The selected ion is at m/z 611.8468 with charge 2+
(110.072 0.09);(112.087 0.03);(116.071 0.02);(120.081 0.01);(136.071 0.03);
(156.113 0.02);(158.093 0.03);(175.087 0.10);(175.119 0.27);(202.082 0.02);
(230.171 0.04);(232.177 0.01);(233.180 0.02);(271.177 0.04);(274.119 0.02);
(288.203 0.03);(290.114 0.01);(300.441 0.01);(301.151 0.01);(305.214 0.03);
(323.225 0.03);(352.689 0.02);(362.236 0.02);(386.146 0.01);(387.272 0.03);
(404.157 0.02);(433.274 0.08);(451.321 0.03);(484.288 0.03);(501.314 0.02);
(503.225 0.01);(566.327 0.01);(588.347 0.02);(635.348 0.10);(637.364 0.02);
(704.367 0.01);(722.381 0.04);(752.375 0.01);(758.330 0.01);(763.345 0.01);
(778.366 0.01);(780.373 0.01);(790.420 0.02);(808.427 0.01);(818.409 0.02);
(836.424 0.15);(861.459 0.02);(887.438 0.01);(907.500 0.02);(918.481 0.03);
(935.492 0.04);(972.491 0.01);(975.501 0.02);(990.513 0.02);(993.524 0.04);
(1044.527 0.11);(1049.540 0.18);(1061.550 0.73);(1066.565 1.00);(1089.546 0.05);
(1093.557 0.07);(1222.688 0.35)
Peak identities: 175.119 (y1 +R), 288.203 (y2 +L), 387.272 (y3 +V), 501.314 (y4 +N), 588.347 (y5 +S), 790.420 (y6 +W[Oxidation]), 861.459 (y7 +A), 362.236 (b1 +[TMTpro]-G), 433.274 (b2 +A), 635.348 (b3 +W[Oxidation]), 722.381 (b4 +S), 836.424 (b5 +N), 935.492 (b6 +V), 158.093 (y1-NH3), 271.177 (y2-NH3), 484.288 (y4-NH3), 704.367 (b4-H2O), 818.409 (b5-H2O), 808.427 (a5), 907.500 (a6), 1222.688 (p), 301.151 (int. SNV), 386.146 (int. W[Oxidation]SN-H2O), 404.157 (int. W[Oxidation]SN), 503.225 (int. W[Oxidation]SNV), 112.087 (Imm-R-NH3), 305.214 (cleaved tag)
Sequence: [TMTpro]-GAW[Oxidation]SNVLR
How sure: 0.90
Modifications: a TMTpro tag on the N-terminus and oxidation on W3 | Calculated monoisotopic mass: 1221.6791 Da | Precursor mass error: -0.0 ppm | Explained intensity: 34% | Bond coverage: 7 of 7 | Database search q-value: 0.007 | Order not shown by the fragments: none

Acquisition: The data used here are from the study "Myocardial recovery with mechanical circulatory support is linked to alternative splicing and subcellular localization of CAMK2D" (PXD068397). The origin of the sample is Homo sapiens. The digesting enzyme was trypsin. Instrument = Q Exactive HF-X. Where isotope peaks gave a fragment's charge, it was converted to its singly charged m/z.